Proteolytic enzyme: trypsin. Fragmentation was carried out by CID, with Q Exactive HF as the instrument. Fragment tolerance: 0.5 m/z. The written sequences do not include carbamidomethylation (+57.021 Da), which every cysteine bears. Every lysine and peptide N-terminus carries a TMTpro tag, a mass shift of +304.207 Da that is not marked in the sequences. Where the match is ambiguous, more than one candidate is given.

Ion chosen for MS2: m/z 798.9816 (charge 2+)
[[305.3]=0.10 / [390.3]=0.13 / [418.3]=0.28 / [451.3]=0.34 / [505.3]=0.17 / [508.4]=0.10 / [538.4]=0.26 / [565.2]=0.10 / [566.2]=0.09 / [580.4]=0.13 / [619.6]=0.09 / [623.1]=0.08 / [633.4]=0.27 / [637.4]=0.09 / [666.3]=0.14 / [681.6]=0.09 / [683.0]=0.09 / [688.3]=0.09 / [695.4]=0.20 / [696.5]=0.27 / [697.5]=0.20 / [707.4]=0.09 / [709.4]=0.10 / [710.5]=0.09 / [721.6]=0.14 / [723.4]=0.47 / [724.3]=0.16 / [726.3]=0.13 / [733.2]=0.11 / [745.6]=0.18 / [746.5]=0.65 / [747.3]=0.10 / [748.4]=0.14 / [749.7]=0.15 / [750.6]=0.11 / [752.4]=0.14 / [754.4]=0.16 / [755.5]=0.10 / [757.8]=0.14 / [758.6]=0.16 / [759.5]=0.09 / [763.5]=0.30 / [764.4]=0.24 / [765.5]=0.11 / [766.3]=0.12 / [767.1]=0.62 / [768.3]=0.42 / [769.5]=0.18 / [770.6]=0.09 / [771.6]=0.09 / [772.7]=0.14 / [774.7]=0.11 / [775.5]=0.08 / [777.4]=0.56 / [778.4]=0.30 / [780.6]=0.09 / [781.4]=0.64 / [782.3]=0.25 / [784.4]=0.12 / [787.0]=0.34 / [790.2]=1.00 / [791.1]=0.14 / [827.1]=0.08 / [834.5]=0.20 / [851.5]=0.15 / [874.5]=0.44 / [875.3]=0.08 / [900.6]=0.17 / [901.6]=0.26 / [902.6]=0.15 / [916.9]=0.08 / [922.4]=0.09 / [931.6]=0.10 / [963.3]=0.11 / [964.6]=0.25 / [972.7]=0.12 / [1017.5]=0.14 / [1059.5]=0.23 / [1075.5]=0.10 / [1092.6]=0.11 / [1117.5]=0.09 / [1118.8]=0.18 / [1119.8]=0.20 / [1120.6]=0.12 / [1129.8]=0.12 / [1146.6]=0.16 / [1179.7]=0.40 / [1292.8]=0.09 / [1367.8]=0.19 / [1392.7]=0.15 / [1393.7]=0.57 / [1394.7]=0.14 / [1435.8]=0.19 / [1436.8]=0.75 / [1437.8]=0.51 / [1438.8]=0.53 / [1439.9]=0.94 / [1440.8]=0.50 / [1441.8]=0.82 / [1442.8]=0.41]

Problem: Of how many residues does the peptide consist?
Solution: Residue count: 9.

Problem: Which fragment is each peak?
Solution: 390.3 (a1), 418.3 (b1), 451.3 (y1), 505.3 (b2), 538.4 (y2), 633.4 (b3), 666.3 (y3), 723.4 (y4), 724.3 (y4 isotope), 746.5 (b4), 790.2 (parent-18^2+), 834.5 (y5-17), 851.5 (y5), 874.5 (b5), 875.3 (b5 isotope), 931.6 (b6), 964.6 (y6), 1092.6 (y7), 1146.6 (b8), 1179.7 (y8)

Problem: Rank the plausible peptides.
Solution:
1. LSQLQGQSK (0.99)

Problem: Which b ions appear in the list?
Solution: b1, b2, b3, b4, b5, b6 and b8.

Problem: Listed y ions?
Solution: y1, y2, y3, y4, y5, y6, y7 and y8.